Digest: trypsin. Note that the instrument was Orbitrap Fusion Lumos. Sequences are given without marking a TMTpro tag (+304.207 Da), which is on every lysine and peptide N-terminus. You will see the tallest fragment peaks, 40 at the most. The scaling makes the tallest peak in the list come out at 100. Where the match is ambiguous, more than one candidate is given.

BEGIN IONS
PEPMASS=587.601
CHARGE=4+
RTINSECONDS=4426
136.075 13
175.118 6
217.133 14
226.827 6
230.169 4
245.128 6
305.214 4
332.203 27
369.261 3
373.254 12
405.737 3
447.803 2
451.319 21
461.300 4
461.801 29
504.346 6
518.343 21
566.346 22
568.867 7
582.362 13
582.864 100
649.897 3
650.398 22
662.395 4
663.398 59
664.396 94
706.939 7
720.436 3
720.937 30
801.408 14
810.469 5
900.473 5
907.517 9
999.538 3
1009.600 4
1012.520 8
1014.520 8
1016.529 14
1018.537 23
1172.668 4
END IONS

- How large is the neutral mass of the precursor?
  Take the m/z, subtract 1.00728, multiply what remains by 4, and you get 2346.375 Da.

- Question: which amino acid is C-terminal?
  K = lysine.

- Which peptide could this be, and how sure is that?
  KGQIEYIPFPDK (0.99)

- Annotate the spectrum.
  582.864 = b5++, 664.396 = b6++, 663.398 = y3, 720.937 = b7++, 461.801 = b3++, 332.203 = y3++, 566.346 = y2, 518.343 = b4++, 451.319 = y1, 217.133 = internal PF-CO, 136.075 = Imm-Y, 907.517 = y5, 245.128 = internal PF, 810.469 = y4, 305.214 = intact tag, 405.737 = y4++, 369.261 = b1++